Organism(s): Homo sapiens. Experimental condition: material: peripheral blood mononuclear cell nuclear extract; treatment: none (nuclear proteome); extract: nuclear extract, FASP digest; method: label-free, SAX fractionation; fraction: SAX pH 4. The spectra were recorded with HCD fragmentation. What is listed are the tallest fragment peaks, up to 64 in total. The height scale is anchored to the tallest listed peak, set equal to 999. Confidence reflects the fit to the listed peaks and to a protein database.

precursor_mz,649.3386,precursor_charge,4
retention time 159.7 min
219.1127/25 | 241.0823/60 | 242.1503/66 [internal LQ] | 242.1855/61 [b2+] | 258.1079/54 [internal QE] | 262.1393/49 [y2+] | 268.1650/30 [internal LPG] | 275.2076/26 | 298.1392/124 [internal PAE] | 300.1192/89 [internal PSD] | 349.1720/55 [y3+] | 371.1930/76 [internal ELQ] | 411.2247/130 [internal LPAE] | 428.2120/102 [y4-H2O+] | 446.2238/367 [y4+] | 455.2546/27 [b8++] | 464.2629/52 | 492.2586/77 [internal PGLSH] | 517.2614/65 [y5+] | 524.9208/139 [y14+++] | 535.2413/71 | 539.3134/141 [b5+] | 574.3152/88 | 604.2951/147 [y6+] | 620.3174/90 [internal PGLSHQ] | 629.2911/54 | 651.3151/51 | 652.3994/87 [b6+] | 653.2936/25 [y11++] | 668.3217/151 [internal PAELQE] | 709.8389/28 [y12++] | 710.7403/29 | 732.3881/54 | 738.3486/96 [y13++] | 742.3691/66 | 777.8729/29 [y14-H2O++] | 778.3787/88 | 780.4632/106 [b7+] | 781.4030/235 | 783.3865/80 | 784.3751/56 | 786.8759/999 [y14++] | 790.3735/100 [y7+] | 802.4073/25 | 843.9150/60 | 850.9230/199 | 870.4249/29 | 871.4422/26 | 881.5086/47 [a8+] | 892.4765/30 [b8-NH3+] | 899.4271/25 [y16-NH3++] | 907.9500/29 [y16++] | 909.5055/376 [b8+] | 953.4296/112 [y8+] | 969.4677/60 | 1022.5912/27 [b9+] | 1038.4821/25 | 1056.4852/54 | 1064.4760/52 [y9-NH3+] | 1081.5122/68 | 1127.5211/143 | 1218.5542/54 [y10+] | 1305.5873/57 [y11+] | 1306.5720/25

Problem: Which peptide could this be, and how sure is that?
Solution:
#1 KLPAELQELPGLSHQYWSAPSDK	confident

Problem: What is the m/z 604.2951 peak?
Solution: The m/z 604.2951 peak is y6+, meaning the last 6 residues (SAPSDK), charge 1+.

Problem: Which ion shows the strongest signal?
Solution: The annotation at m/z 786.8759 is y14++, which stands for the last 14 residues (PGLSHQYWSAPSDK), charge 2+.

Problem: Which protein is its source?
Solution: DNA repair nuclease/redox regulator APEX1 (APEX1, P27695), residues 103 to 125.

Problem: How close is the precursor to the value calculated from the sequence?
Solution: The calculated m/z equals 649.3367; accordingly, the error equals +2.9 ppm.